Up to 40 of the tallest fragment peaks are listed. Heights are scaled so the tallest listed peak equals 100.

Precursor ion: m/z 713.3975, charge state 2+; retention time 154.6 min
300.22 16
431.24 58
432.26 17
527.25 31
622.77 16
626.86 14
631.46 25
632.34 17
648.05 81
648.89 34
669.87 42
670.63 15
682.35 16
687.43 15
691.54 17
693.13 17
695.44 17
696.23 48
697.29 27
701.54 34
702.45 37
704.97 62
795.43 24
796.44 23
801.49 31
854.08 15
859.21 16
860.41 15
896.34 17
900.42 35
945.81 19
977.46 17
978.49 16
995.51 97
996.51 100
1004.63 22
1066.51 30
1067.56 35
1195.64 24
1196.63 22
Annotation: 431.24: y4, 631.46: y6 +TV, 696.23: b7, 795.43: b8 +V, 896.34: b9 +T, 995.51: b10 +V, 1066.51: b11 +A, 1195.64: b12 +E, 977.46: b10-H2O, 432.26: y4 isotope, 697.29: b7 isotope, 1196.63: b12 isotope
Best match: GGLPLEEVTVAEVL (very high)
Modifications: none
Elemental formula: C64H108N14O22
Monoisotopic mass: 1424.7763 Da
Matched intensity: 33%
Cleavages seen: 6 of 13
Protein match: Arylsulfatase A (ARSA, P15289)
Residues whose order the peaks leave open: G1-E7, V13-L14

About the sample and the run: Source species: Homo sapiens. Sample details: method: Orbitrap Fusion Lumos, chymotrypsin digest, CID. The protein sample was treated with chymotrypsin for digestion. Fragmentation | CID. Fragment tolerance: 0.5 m/z.